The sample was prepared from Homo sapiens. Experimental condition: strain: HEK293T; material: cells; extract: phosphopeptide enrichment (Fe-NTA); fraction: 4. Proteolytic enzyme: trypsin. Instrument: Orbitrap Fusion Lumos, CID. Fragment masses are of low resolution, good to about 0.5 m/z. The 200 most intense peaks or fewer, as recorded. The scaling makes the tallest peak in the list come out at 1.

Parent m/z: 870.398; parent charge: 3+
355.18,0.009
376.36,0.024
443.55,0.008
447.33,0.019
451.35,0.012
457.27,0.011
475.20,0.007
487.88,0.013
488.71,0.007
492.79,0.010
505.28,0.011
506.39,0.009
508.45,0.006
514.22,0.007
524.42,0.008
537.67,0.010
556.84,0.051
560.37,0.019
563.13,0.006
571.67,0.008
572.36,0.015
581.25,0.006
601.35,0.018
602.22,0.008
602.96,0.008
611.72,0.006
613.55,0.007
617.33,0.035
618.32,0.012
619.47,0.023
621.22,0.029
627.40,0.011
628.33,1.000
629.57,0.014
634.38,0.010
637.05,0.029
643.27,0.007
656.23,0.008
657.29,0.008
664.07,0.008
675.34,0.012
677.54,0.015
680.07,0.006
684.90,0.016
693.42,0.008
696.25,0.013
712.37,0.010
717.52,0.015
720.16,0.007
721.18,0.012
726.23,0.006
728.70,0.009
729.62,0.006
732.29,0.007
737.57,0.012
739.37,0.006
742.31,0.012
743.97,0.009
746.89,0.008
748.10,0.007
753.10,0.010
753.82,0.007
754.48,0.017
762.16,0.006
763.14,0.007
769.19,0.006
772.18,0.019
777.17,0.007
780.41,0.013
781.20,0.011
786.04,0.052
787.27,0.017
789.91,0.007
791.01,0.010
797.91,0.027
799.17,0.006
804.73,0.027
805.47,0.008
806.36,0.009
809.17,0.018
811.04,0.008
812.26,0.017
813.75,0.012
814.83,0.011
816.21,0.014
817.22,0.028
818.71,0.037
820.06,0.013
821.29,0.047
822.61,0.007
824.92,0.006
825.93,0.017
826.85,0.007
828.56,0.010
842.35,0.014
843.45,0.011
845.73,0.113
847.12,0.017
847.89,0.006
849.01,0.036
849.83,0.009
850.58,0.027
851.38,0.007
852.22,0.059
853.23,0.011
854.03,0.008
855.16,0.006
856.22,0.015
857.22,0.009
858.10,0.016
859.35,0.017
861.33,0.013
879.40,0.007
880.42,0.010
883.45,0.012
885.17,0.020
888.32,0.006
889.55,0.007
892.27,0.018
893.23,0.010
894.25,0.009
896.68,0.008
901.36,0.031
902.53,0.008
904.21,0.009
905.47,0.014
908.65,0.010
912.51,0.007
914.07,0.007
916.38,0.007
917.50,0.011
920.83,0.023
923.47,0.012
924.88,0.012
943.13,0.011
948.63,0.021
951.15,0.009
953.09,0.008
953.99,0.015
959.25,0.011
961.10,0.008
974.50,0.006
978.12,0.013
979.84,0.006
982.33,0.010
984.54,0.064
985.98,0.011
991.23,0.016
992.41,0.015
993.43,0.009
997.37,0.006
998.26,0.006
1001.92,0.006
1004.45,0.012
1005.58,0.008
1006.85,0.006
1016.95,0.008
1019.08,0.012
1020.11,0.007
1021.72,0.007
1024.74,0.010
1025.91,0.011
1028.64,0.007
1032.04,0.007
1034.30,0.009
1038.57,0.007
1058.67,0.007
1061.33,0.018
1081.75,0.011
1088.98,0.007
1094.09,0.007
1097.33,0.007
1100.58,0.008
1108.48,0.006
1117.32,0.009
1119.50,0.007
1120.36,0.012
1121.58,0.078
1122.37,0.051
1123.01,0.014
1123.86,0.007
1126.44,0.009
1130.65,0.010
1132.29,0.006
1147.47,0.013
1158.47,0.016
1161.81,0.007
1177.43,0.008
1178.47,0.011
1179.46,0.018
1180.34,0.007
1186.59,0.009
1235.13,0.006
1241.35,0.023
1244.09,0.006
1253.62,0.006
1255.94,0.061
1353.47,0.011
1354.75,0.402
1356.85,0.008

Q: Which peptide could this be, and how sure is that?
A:
  [TMT6plex]-MDT[Phospho]PEDQDLPPC[Carbamidomethyl]PEDIAK[TMT6plex] [secure, 99%]

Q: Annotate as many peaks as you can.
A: 376.36 = y1, 619.47 = y9-H2O++, 628.33 = y9++, 804.73 = y5, 845.73 = b12-H2O++, 1255.94 = y9, 1354.75 = b9

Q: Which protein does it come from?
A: Cip1-interacting zinc finger protein (CIZ1, Q9ULV3), residues 223 to 240.

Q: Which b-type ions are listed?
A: b9.

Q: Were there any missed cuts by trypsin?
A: No.

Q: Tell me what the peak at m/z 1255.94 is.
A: It is y9 at m/z 1255.94: the last 9 residues (PPCPEDIAK), charge 1+.